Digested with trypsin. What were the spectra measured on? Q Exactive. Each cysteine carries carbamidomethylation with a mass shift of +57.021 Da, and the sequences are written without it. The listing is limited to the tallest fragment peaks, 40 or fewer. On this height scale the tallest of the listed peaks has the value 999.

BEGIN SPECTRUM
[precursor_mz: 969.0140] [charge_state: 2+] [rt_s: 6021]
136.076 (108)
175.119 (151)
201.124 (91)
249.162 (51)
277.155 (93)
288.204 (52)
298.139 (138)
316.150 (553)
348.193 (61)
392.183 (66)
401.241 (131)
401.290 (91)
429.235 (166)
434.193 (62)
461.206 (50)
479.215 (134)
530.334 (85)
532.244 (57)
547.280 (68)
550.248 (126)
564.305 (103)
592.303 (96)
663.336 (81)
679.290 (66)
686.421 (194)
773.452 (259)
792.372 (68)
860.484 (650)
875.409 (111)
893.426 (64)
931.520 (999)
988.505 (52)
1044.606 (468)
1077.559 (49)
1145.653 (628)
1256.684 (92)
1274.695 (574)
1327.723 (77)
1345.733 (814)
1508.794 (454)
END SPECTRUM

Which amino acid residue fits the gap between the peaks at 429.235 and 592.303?
Gap: 163.068 | Match: tyrosine (Y) | Residue mass: 163.063

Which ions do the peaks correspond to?
- y1, 175.119
- y2, 288.204
- y3, 401.290
- y4, 530.334
- y6, 686.421
- y7, 773.452
- y8, 860.484
- y9, 931.520
- y10, 1044.606
- y11, 1145.653
- y12, 1274.695
- y13, 1345.733
- y14, 1508.794
- b2, 201.124
- b3, 316.150
- b4, 429.235
- b5, 592.303
- b6, 663.336
- b7, 792.372
- b8, 893.426
- y12-H2O, 1256.684
- y13-H2O, 1327.723
- b3-H2O, 298.139
- b8-H2O, 875.409
- b9-H2O, 988.505
- a4, 401.241
- a5, 564.305
- int LY-CO, 249.162
- int LY, 277.155
- int LYA, 348.193
- int DLY, 392.183
- int SDLY, 479.215
- immonium Y, 136.076

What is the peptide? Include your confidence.
LSDLYAETLASSGVELIR
Posterior probability: 99%

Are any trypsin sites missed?
No missed sites.